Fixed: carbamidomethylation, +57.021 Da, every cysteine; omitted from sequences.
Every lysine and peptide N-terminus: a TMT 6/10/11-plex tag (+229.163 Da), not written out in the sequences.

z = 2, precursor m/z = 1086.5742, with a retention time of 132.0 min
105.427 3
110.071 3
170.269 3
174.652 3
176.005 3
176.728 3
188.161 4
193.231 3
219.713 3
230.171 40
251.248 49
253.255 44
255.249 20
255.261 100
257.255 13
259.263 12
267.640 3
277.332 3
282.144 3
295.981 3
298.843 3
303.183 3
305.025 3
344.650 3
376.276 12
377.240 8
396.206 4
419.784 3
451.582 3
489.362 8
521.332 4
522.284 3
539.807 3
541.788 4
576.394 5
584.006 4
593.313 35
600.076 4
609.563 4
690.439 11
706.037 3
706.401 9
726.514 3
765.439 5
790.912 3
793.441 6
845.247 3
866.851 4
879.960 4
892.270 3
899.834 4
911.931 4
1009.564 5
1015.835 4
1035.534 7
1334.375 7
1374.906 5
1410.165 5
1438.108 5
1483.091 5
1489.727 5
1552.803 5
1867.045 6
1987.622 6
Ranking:
- FTDLSQNQFGDNSIK	0.99
Modified residues: only the fixed ones
Chemical formula: C90[13C]8H152N22[15N]2O31
Calculated monoisotopic mass: 2171.1264 Da
Intensity explained: 27%
Backbone bonds with an ion: 10 of 14
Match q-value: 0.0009
Protein: Actin-interacting protein 1 (MGAL_10B076930, A0A8B6HDB4)
Observed mass: 2171.134 Da
Residues the ladder does not order: T2-D3, Q6-N7, F9-D11
Identified fragments: [(230.171, "tag ion"), (593.313, "b3"), (376.276, "y1"), (690.439, "y4"), (706.401, "b4"), (377.240, "b1"), (489.362, "y2"), (1035.534, "b7"), (793.441, "b5"), (765.439, "a5"), (576.394, "y3"), (1009.564, "y7")]

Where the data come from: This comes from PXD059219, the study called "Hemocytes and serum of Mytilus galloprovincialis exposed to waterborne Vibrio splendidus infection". Sample: Mytilus galloprovincialis. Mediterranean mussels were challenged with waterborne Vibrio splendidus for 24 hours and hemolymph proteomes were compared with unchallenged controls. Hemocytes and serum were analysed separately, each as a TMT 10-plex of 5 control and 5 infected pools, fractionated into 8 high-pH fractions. The sample: run type: fraction series; material: hemocytes; tmt mix: 5 control and 5 Vibrio splendidus infected pools; fraction: high pH fraction 6. Protease for the digest: trypsin. For these measurements the instrument was LTQ Orbitrap Elite.